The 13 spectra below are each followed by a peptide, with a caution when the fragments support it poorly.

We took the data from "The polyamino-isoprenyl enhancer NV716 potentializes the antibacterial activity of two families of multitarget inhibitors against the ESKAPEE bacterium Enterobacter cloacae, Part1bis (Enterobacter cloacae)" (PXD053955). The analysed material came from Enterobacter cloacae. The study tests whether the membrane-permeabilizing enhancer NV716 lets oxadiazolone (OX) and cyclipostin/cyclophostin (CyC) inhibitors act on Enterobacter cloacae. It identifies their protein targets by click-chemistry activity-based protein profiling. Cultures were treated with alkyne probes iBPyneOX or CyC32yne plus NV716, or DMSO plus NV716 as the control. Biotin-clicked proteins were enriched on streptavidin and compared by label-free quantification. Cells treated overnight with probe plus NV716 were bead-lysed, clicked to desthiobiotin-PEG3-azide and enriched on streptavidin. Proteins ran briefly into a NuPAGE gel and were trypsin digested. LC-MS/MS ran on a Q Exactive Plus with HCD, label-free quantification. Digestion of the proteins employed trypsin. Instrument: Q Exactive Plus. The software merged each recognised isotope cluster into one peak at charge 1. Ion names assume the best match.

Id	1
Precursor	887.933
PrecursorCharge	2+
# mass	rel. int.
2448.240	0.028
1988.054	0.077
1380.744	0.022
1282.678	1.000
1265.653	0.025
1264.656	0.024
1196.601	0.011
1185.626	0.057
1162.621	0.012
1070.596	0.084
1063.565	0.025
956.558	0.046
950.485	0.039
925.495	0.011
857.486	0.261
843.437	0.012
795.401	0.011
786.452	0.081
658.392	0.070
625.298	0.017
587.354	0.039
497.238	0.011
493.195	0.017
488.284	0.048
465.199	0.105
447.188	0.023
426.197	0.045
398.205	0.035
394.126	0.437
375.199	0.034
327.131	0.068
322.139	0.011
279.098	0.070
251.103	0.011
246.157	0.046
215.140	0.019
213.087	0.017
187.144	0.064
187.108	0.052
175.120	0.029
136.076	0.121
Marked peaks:
mz,ion
175.120,y1 +R
246.157,y2 +A
375.199,y3 +E
488.284,y4 +I
587.354,y5 +V
658.392,y6 +A
786.452,y7 +Q
857.486,y8 +A
956.558,y9 +V
1070.596,y10 +N
1185.626,y11 +N(+0.98)
1282.678,y12 +P
279.098,b2 +YD
394.126,b3 +D
493.195,b4 +V
1265.653,y12-NH3
251.103,a2
465.199,a4
213.087,internal PN(+0.98)
327.131,internal PN(+0.98)N
426.197,internal VPN(+0.98)N
497.238,internal PN(+0.98)NVA
625.298,internal PN(+0.98)NVAQ
136.076,imm Y
Sequences that fit: {"YDDVPN(+0.98)NVAQAVIEAR": "95%"}
PTMs: deamidation on N6
Explained intensity: 85%
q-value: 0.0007

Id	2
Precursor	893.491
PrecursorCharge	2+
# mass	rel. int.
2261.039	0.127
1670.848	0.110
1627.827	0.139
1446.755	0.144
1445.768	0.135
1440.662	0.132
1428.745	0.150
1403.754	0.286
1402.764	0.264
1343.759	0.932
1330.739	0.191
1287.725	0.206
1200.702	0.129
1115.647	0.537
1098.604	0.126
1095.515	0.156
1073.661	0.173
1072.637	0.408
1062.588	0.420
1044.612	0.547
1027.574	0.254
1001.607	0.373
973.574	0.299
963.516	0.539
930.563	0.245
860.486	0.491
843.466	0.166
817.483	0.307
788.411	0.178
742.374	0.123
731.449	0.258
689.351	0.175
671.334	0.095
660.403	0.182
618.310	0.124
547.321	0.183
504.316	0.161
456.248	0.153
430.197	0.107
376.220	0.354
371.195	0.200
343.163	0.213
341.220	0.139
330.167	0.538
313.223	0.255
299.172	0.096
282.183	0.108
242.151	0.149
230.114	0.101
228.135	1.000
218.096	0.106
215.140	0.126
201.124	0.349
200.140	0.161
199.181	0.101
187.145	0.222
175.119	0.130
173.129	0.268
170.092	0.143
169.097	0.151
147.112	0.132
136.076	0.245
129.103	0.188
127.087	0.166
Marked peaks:
mz,ion
147.112,y1 +K
376.220,y3 +TQ
547.321,y4 +K(+43.01)
660.403,y5 +L
731.449,y6 +A
860.486,y7 +E
973.574,y8 +I
1044.612,y9 +A
1115.647,y10 +A
1330.739,y12 +SQ
1445.768,y13 +D
228.135,b3 +GGL
341.220,b4 +I
456.248,b5 +D
671.334,b7 +SQ
742.374,b8 +A
129.103,y1-H2O
843.466,y7-NH3
1027.574,y9-NH3
1428.745,y13-NH3
200.140,a3
313.223,a4
1446.755,y13 M+1
Sequences that fit: {"GGLIDSQAAIEALK(+43.01)TQK": "90%"}
PTMs: carbamylation on K14
Explained intensity: 40%
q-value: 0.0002

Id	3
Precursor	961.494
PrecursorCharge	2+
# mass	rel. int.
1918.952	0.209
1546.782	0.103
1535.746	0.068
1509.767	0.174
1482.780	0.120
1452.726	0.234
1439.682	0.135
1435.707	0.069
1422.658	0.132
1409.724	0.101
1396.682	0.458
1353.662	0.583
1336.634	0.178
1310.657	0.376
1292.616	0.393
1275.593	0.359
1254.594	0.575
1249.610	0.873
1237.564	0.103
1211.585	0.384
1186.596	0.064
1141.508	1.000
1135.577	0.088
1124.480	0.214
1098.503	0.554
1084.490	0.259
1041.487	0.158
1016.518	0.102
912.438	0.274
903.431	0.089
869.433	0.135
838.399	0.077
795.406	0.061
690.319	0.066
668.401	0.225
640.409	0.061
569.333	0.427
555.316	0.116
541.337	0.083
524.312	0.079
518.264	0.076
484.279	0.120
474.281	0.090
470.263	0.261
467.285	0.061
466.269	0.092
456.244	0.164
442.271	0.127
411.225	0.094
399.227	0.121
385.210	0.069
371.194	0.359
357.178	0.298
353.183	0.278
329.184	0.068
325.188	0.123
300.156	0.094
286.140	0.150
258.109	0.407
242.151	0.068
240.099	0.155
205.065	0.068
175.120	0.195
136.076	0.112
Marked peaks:
mz,ion
175.120,y1 +R
474.281,y4 +GAK(+43.01)
912.438,y8
1084.490,y10 +GD
1141.508,y11 +G
1254.594,y12 +I
1353.662,y13 +V
1452.726,y14 +V
286.140,b3 +GLD
357.178,b4 +A
470.263,b5 +L
569.333,b6 +V
668.401,b7 +V
1124.480,y11-NH3
1237.564,y12-NH3
1336.634,y13-NH3
1435.707,y14-NH3
329.184,a4
442.271,a5
541.337,a6
640.409,a7
300.156,internal LDA
399.227,internal DALV
136.076,imm Y
Sequences that fit: {"GLDALVVIGGDGSYMGAK(+43.01)R": "85%"}
PTMs: carbamylation on K18
Explained intensity: 43%
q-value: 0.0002

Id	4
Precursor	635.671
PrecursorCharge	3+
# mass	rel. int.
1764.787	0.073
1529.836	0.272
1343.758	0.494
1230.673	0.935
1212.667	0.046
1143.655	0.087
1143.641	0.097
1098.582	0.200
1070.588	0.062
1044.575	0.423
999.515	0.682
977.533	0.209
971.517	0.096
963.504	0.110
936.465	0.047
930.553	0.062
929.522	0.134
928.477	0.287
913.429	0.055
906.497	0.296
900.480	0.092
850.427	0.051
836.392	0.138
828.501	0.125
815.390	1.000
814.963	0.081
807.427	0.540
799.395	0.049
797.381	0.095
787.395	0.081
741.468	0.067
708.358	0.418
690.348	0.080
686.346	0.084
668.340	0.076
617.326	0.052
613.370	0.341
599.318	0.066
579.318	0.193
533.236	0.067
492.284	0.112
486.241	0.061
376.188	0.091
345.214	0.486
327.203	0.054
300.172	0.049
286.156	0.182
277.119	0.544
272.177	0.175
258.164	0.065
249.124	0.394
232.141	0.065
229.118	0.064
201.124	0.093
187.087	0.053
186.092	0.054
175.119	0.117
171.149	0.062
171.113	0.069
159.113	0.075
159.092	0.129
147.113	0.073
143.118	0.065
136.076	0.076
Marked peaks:
mz,ion
175.119,y1 +R
613.370,y5
741.468,y6 +K
828.501,y7 +S
1044.575,y9 +DT
1143.641,y10 +V
1230.673,y11 +S
1343.758,y12 +I
1529.836,y13 +W
814.963,y14^2 +V
277.119,b2 +FE
376.188,b3 +V
1212.667,y11-H2O
249.124,a2
159.092,imm W
Sequences that fit: {"FEVWISVDTSKPEVIR": "90%"}
PTMs: none
Explained intensity: 36%
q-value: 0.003
Probable co-eluting peptide: VRDDLSELAVVESFPTK [z=3] - y1 147.113, y3 345.214, y4 492.284, y5 579.318, b5 599.318, b6 686.346, y6 708.358, y7 807.427, b7 815.390, y8 906.497, b8 928.477, y9 977.533, b9 999.515, b10 1098.582

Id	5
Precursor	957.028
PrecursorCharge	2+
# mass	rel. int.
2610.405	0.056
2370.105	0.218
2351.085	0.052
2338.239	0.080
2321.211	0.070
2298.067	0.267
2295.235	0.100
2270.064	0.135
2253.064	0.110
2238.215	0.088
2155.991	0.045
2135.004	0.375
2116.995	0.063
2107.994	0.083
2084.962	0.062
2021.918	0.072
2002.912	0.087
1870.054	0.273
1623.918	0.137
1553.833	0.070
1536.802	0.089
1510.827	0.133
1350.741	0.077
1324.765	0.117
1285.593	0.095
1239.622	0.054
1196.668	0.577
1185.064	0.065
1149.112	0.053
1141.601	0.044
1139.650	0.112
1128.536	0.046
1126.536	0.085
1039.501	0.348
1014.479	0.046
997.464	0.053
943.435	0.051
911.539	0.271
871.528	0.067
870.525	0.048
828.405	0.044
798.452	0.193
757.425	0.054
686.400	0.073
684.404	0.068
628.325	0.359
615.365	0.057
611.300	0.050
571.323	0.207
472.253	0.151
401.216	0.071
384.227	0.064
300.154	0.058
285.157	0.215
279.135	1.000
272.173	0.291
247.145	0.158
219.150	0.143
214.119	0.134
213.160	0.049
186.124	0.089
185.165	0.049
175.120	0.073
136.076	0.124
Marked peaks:
mz,ion
175.120,y1 +R
272.173,y2 +P
401.216,y3 +E
472.253,y4 +A
571.323,y5 +V
684.404,y6 +I
798.452,y7 +N
911.539,y8 +L
1139.650,y10 +EV
1196.668,y11 +G
1553.833,y14 +GEK(+43.01)
247.145,b2 +FV
1350.741,y12-NH3
1536.802,y14-NH3
219.150,a2
300.154,internal LGE
Sequences that fit: {"FVLGEK(+43.01)GEVLNIVAEPR": "85%"}
PTMs: carbamylation on K6
Explained intensity: 30%
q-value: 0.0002

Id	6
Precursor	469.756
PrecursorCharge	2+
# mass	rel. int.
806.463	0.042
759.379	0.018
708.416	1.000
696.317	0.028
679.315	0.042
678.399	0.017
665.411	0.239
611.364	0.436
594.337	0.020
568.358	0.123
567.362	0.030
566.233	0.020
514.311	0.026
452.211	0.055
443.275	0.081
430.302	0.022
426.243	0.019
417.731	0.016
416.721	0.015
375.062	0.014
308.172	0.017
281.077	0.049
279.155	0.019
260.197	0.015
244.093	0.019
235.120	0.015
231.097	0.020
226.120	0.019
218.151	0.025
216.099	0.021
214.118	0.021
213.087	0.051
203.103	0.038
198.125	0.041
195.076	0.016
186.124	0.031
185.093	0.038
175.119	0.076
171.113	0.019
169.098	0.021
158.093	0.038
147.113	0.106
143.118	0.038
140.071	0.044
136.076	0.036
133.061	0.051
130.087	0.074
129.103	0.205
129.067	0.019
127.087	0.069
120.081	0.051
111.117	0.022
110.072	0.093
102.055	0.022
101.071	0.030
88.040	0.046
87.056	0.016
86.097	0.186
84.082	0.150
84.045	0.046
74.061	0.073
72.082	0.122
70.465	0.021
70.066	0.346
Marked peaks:
mz,ion
175.119,y1 +R
443.275,y3 +PK(+43.01)
514.311,y4 +A
611.364,y5 +P
708.416,y6 +P
231.097,b2 +ET
158.093,y1-NH3
426.243,y3-NH3
594.337,y5-NH3
213.087,b2-H2O
102.055,a1
203.103,a2
169.098,internal PA
70.066,imm P
74.061,imm T
84.045,imm E-H2O
Sequences that fit: {"ETPPAPK(+43.01)R": "90%"}
PTMs: carbamylation on K7
Explained intensity: 49%
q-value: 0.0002

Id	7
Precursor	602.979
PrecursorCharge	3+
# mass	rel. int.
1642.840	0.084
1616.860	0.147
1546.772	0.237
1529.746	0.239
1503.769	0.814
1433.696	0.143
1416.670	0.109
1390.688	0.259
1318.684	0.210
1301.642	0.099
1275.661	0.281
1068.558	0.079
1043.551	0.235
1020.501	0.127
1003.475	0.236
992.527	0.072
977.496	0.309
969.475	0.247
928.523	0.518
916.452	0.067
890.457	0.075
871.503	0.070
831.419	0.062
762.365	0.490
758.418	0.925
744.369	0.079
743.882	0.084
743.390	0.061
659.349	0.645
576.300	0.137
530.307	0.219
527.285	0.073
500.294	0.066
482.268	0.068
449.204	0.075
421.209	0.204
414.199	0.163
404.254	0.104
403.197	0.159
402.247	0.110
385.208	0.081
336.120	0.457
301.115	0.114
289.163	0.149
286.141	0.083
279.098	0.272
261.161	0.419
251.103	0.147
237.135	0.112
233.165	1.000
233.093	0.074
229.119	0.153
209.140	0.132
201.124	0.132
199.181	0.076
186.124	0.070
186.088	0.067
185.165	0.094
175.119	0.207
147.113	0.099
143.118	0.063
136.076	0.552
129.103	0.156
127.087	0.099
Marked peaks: none
Sequences that fit: unassigned

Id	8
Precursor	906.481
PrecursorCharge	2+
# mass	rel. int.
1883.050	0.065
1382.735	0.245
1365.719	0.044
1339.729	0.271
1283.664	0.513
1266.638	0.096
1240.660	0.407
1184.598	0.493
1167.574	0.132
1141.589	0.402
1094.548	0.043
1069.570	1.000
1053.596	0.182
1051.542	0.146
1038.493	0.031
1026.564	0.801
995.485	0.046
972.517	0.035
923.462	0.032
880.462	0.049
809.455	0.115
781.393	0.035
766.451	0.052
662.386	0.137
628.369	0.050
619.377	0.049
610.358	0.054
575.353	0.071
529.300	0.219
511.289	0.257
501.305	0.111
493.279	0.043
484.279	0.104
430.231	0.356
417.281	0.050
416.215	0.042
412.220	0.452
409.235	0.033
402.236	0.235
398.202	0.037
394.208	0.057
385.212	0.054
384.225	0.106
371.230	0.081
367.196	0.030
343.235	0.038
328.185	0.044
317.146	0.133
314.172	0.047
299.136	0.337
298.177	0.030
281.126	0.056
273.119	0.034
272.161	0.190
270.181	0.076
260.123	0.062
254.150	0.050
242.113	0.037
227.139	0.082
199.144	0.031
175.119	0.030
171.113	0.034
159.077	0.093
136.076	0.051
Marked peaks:
mz,ion
417.281,y3 +K(+43.01)VK
575.353,y5 +GT
662.386,y6 +S
809.455,y7 +F
972.517,y8 +Y
1069.570,y9 +P
1184.598,y10 +D
1283.664,y11 +V
1382.735,y12 +V
159.077,b2 +SA
260.123,b3 +T
317.146,b4 +G
430.231,b5 +L
529.300,b6 +V
628.369,b7 +V
501.305,y4-NH3
1167.574,y10-NH3
1266.638,y11-NH3
1365.719,y12-NH3
242.113,b3-H2O
299.136,b4-H2O
412.220,b5-H2O
511.289,b6-H2O
610.358,b7-H2O
402.236,a5
171.113,internal GL
199.144,internal VV
254.150,internal TGL-H2O
270.181,internal GLV
272.161,internal TGL
314.172,internal VVD
371.230,internal TGLV
136.076,imm Y
Sequences that fit: {"SATGLVVDPYFSGTK(+43.01)VK": "85%"}
PTMs: carbamylation on K15
Explained intensity: 63%
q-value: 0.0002

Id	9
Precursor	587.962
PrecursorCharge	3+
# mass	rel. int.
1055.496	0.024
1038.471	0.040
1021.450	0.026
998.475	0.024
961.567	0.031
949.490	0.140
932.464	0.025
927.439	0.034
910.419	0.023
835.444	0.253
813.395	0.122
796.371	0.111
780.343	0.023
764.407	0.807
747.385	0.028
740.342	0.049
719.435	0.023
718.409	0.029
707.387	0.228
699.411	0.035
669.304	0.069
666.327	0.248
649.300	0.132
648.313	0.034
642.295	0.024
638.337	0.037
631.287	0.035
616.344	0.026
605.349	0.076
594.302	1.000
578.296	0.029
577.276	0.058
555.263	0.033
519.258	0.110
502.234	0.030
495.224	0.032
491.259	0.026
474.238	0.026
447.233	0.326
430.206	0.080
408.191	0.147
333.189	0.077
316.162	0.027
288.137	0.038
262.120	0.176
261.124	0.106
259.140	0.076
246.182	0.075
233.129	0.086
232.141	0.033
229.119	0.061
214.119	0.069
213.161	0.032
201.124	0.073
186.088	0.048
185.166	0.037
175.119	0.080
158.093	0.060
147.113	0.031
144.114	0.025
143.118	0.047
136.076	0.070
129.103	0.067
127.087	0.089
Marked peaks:
mz,ion
175.119,y1 +R
232.141,y2 +G
333.189,y3 +T
447.233,y4 +N
594.302,y5 +F
707.387,y6 +L
764.407,y7 +G
835.444,y8 +A
949.490,y9 +N
259.140,b2 +(+43.01)-KS
519.258,b4 +PY
666.327,b5 +F
813.395,b6 +F
927.439,b7 +N
998.475,b8 +A
1055.496,b9 +G
158.093,y1-NH3
316.162,y3-NH3
430.206,y4-NH3
577.276,y5-NH3
747.385,y7-NH3
932.464,y9-NH3
502.234,b4-NH3
648.313,b5-H2O
649.300,b5-NH3
796.371,b6-NH3
910.419,b7-NH3
1038.471,b9-NH3
144.114,a1
491.259,a4
638.337,a5
186.088,internal NA
233.129,internal PY-CO
261.124,internal PY
262.120,internal FN
408.191,internal PYF
495.224,internal SPYF
555.263,internal PYFF
669.304,internal PYFFN
740.342,internal PYFFNA
136.076,imm Y
Sequences that fit: {"(+43.01)-KSPYFFNAGLFNTGR": "80%"}

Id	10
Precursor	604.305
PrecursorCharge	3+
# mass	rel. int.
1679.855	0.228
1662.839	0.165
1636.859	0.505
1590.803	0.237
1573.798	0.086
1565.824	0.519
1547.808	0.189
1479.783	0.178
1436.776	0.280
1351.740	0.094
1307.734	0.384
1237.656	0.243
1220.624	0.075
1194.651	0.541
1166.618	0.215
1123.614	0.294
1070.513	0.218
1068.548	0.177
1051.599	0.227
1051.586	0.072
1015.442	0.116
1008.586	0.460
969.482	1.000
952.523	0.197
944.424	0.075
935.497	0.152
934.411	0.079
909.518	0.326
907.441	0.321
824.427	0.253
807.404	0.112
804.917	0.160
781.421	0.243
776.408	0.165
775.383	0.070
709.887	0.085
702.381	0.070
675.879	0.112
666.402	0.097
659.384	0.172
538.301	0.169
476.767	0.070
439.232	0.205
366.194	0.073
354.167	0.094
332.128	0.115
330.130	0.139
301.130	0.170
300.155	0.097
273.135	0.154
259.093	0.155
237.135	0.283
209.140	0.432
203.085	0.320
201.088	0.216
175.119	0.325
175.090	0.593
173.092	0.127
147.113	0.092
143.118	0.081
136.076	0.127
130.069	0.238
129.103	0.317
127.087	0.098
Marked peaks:
mz,ion
175.119,y1 +R
439.232,y3 +YT
538.301,y4 +V
781.421,y6 +DK
952.523,y7 +K(+43.01)
476.767,y7^2
1051.586,y8 +V
1166.618,y9 +D
1237.656,y10 +A
675.879,y11^2 +L
1479.783,y12 +E
804.917,y13^2 +E
1679.855,y14 +A
203.085,b2 +MA
332.128,b3 +E
935.497,y7-NH3
1220.624,y10-NH3
1590.803,y13-H2O
1662.839,y14-NH3
175.090,a2
300.155,internal LAD
330.130,internal AEE
136.076,imm Y
Sequences that fit: {"MAEELADVK(+43.01)DKVYTR": "60%", "MAEELADVKDK(+43.01)VYTR": "25%"}
The peaks do not settle the modification site.

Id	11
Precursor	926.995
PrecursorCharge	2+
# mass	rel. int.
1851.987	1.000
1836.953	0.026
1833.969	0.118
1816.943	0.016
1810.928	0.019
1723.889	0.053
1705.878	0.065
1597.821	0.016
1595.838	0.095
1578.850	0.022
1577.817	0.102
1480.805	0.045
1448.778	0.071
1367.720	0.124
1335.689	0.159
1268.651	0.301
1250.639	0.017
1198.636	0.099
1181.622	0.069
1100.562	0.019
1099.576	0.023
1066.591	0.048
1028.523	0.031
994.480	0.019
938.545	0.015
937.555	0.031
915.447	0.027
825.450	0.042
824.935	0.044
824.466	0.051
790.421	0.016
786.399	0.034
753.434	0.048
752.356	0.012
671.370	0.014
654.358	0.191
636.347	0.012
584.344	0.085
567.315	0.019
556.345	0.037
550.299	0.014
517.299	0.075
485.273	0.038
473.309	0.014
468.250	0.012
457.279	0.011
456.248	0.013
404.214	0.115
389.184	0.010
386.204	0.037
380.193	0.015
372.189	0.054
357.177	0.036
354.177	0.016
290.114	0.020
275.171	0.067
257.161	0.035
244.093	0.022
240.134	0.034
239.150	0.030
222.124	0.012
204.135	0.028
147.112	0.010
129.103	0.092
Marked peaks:
mz,ion
147.112,y1 +K
204.135,y2 +G
275.171,y3 +A
404.214,y4 +E
517.299,y5 +I
654.358,y6 +H
753.434,y7 +V
824.466,y8 +A
937.555,y9 +I
1066.591,y10 +E
1181.622,y11 +D
1268.651,y12 +S
1367.720,y13 +V
1480.805,y14 +L
1595.838,y15 +D
1723.889,y16 +Q
257.161,b2 +KQ
372.189,b3 +D
485.273,b4 +L
584.344,b5 +V
671.370,b6 +S
786.399,b7 +D
915.447,b8 +E
1028.523,b9 +I
1099.576,b10 +A
1198.636,b11 +V
1335.689,b12 +H
1448.778,b13 +I
1577.817,b14 +E
824.935,b15^2 +A
1705.878,b16 +G
129.103,y1-H2O
386.204,y4-H2O
636.347,y6-H2O
1250.639,y12-H2O
239.150,b2-H2O
240.134,b2-NH3
354.177,b3-H2O
468.250,b4-NH3
567.315,b5-NH3
457.279,a4
556.345,a5
1851.987,precursor
244.093,internal QD
357.177,internal QDL
380.193,internal HIE
456.248,internal QDLV
825.450,b15^2 M+1
938.545,y9 M+1
1100.562,b10 M+1
Sequences that fit: {"KQDLVSDEIAVHIEAGK selected as M+1": "99%"}
PTMs: none
Explained intensity: 92%
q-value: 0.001

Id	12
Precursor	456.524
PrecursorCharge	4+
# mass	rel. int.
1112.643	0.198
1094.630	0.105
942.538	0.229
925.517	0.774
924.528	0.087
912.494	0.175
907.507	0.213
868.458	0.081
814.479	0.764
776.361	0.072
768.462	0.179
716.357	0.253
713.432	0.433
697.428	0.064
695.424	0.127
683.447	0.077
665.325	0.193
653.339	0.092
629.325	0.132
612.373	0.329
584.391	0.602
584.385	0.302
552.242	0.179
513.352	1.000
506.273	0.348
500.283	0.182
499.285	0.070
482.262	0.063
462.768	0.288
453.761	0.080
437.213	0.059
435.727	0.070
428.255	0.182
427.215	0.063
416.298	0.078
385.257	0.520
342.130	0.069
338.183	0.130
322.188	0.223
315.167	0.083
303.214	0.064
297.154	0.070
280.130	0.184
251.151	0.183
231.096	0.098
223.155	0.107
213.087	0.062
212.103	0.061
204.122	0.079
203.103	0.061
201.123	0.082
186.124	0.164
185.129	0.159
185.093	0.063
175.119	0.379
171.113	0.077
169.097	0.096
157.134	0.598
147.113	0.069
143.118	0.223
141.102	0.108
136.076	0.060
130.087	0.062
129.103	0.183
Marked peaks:
mz,ion
175.119,y1 +R
303.214,y2 +K
416.298,y3 +L
513.352,y4 +P
584.391,y5 +A
713.432,y6 +E
814.479,y7 +T
942.538,y8 +Q
1112.643,y10 +GL
185.129,b2 +AL
499.285,b4 +EK(+57.02)
612.373,b5 +I
768.462,b7 +VG
695.424,y6-H2O
924.528,y8-H2O
925.517,y8-NH3
462.768,y8-H2O^2
1094.630,y10-H2O
482.262,b4-NH3
157.134,a2
584.385,a5
141.102,internal AP-CO
143.118,internal GL-CO
169.097,internal AP
171.113,internal GL
203.103,internal TE-CO
213.087,internal TE-H2O
231.096,internal TE
297.154,internal EK(+57.02)-H2O
315.167,internal EK(+57.02)
428.255,internal LEK(+57.02)
Sequences that fit: {"ALEK(+57.02)IVGLQTEAPLKR": "25%", "(+57.02)-ALEKIVGLQTEAPLKR": "25%", "ALE(+57.02)KIVGLQTEAPLKR": "25%"}
The peaks do not settle the modification site.

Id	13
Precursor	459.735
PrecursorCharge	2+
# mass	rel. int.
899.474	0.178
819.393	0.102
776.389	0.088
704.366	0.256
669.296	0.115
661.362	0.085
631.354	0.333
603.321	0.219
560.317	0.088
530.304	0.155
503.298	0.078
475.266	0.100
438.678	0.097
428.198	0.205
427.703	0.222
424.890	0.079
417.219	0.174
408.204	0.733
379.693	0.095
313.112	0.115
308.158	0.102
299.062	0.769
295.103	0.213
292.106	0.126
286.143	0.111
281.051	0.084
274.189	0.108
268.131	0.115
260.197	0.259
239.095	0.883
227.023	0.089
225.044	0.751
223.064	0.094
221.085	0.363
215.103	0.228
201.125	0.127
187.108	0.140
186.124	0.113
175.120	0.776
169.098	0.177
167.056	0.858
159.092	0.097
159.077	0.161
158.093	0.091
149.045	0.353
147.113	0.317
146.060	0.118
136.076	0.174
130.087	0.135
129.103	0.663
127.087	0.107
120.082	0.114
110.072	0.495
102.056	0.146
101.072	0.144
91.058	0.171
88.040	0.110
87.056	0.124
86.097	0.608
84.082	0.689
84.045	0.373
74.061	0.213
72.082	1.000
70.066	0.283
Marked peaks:
mz,ion
175.120,y1 +R
475.266,y3 +EK(+43.01)
603.321,y5 +GA
704.366,y6 +T
819.393,y7 +D
215.103,b2 +VD
158.093,y1-NH3
187.108,a2
72.082,imm V
74.061,imm T
84.045,imm E-H2O
88.040,imm D
102.056,imm E
Sequences that fit: {"VDTGAEK(+43.01)R": "75%"}